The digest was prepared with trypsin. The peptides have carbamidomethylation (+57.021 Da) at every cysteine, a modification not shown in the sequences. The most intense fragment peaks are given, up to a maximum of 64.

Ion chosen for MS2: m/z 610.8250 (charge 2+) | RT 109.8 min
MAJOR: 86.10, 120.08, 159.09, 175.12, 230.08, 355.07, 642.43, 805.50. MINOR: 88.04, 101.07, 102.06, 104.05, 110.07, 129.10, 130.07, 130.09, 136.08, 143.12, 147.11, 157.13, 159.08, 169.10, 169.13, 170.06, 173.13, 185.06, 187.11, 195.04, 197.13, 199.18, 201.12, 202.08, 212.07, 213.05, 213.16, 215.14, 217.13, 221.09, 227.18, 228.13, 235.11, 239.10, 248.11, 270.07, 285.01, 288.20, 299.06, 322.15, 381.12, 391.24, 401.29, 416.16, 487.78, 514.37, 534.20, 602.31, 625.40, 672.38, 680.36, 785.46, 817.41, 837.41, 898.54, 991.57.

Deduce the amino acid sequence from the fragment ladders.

The precursor appears at m/z 610.8250 with charge 2+; its neutral mass is 1219.635 Da.

y series from the C-terminal end, starting value H2O + H+ (19.018):
y1 175.12: +156.10 = R
y2 288.20: +113.08 = L/I
y3 401.29: +113.09 = L/I
y4 514.37: +113.08 = L/I
y5 642.43: +128.06 = Q
y6 805.50: +163.07 = Y
y7 991.57: +186.07 = W
Taking the last y ion from MH+ leaves 229.07 = a gap that fits D + N (order open)

Reading the b ions from the N-terminus, with a proton (1.007) as the start:
b2 230.08: +229.07 = a gap that fits D + N (order open)
b3 416.16: +186.08 = W

From these steps alone: [229.07]WYQLLLR. Mass does not tell L from I, so L stands for either.

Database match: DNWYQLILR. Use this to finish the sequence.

DN accounts for the 229.07 gap (calc. 229.070).
Total: 1219.635 Da calculated, 1219.635 Da from the precursor.

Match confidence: high
Annotated peaks: 86.10 [imm. L/I] | 88.04 [a1] | 101.07 [imm. Q] | 136.08 [imm. Y] | 159.09 [imm. W] | 175.12 [y1] | 199.18 [int LI-CO] | 202.08 [a2] | 212.07 [b2-H2O] | 213.05 [b2-NH3] | 227.18 [int LI] | 230.08 [b2] | 288.20 [y2] | 401.29 [y3] | 416.16 [b3] | 487.78 [y7-NH3++] | 514.37 [y4] | 602.31 [parent-NH3++] | 625.40 [y5-NH3] | 642.43 [y5] | 805.50 [y6] | 991.57 [y7]